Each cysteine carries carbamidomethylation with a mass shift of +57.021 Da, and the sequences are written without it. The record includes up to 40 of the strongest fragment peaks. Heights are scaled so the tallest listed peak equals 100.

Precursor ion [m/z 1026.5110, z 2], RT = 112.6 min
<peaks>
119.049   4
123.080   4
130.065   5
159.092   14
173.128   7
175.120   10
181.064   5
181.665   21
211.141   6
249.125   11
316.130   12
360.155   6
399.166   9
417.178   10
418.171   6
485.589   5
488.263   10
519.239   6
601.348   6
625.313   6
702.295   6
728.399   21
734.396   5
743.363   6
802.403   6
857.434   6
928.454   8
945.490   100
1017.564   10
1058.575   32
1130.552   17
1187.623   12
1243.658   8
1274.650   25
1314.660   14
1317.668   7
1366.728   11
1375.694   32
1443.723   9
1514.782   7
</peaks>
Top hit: WETFLTSELPGW[Trp->Kynurenin]LQANR [85%]
Modifications: oxidation to kynurenine on W12; Formula: C94H138N24O28; Calculated mass: 2051.0112 Da; Mass error: -1.8 ppm; Cleavages seen: 10 of 16; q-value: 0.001; Source protein: Diacylglycerol acyltransferase/mycolyltransferase Ag85A (fbpA, P9WQP3); Location: 140-156; Protein's organism: Mycobacterium tuberculosis; Neutral mass: 2051.007 Da; Order not shown by the fragments: W1-E2, F4-L5, P10-W12, Q14-N16
Fragment annotation:
<peaks>
119.049   4 "n/a"
123.080   4 "n/a"
130.065   5 "n/a"
159.092   14 "W immonium"
173.128   7 "n/a"
175.120   10 "y1"
181.064   5 "n/a"
181.665   21 "n/a"
211.141   6 "n/a"
249.125   11 "internal-TF"
316.130   12 "b2"
360.155   6 "n/a"
399.166   9 "b3-H2O"
417.178   10 "b3"
418.171   6 "n/a"
485.589   5 "n/a"
488.263   10 "y4"
519.239   6 "n/a"
601.348   6 "y5"
625.313   6 "n/a"
702.295   6 "n/a"
728.399   21 "n/a"
734.396   5 "n/a"
743.363   6 "n/a"
802.403   6 "n/a"
857.434   6 "n/a"
928.454   8 "y8-NH3"
945.490   100 "y8"
1017.564   10 "n/a"
1058.575   32 "y9"
1130.552   17 "n/a"
1187.623   12 "y10"
1243.658   8 "n/a"
1274.650   25 "y11"
1314.660   14 "n/a"
1317.668   7 "n/a"
1366.728   11 "n/a"
1375.694   32 "y12"
1443.723   9 "n/a"
1514.782   7 "n/a"
</peaks>

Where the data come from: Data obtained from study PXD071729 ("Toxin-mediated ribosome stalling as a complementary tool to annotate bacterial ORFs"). Taxon: Mycobacterium tuberculosis H37Rv. Protease: trypsin. The data come from Orbitrap Eclipse.